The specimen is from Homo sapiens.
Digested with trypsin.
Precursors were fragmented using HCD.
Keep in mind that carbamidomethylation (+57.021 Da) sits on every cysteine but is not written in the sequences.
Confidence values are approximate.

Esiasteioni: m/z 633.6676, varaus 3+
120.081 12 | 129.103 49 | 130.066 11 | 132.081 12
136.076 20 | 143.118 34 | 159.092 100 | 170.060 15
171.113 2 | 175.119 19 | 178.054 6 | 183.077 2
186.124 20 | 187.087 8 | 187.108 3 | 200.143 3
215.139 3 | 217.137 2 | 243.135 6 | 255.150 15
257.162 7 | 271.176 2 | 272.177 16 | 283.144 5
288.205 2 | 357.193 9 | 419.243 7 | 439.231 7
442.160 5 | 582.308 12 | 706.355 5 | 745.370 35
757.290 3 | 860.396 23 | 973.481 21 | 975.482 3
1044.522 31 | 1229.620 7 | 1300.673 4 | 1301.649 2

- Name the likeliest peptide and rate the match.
  1. GIWLEAGKALDYYMLR	99%

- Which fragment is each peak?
  175.12 is y1, 288.21 is y2, 419.24 is y3, 582.31 is y4, 745.37 is y5, 860.40 is y6, 973.48 is y7, 1044.52 is y8, 1300.67 is y11, 171.11 is b2, 357.19 is b3, 271.18 is y2-NH3, 283.14 is y4-NH3 2+, 706.36 is y12-H2O 2+, 143.12 is a2, 186.12 is int GK, 215.14 is int LE-CO, 243.14 is int LE, 257.16 is int AGK, 442.16 is int DYY, 136.08 is Imm-Y, 159.09 is Imm-W